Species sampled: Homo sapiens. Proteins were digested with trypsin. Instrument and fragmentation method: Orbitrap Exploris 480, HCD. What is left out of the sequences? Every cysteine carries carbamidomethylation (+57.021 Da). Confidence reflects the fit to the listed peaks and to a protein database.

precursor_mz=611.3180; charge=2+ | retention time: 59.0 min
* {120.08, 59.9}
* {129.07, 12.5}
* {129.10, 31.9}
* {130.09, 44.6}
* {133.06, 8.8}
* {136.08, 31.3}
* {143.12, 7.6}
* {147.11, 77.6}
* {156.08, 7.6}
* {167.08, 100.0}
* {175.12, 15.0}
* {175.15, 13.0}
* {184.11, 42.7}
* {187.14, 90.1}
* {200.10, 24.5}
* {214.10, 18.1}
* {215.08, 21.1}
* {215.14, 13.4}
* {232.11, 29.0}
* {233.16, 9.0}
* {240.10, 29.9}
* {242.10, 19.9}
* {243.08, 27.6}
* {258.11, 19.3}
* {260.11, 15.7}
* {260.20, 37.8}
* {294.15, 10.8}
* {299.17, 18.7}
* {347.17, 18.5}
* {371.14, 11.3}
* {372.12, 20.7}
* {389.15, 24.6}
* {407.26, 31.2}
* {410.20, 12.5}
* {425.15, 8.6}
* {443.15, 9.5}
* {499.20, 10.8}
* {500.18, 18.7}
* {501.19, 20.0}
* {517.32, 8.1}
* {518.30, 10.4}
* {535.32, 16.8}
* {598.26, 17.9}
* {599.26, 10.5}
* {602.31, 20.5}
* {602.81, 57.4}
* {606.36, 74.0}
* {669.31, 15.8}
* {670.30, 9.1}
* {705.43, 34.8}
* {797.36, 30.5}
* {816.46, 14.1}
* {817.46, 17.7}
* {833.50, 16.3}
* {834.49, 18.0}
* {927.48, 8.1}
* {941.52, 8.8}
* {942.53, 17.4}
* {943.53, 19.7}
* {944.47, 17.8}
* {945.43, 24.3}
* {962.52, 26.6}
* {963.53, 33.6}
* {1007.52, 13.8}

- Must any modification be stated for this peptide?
  No modifications to list.

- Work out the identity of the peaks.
  147.11 = y1 | 260.20 = y2 | 407.26 = y3 | 535.32 = y4 | 606.36 = y5 | 705.43 = y6 | 833.50 = y7 | 962.52 = y8 | 260.11 = b2 | 389.15 = b3 | 129.10 = y1-H2O | 130.09 = y1-NH3 | 518.30 = y4-NH3 | 816.46 = y7-NH3 | 242.10 = b2-H2O | 243.08 = b2-NH3 | 371.14 = b3-H2O | 372.12 = b3-NH3 | 499.20 = b4-H2O | 500.18 = b4-NH3 | 598.26 = b5-H2O | 669.31 = b6-H2O | 797.36 = b7-H2O | 232.11 = a2 | 602.31 = precursor-H2O++ | 200.10 = int. AQ | 240.10 = int. EQ-H2O | 258.11 = int. EQ | 299.17 = int. QVA | 347.17 = int. AQF | 120.08 = F immonium

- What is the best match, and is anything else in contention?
  QMEQVAQFLK, confident, 99%

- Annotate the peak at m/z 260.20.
  m/z 260.20 is y2: the last 2 residues (LK), charge 1+.

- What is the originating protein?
  Transgelin (TAGLN, Q01995), residues 90 to 99.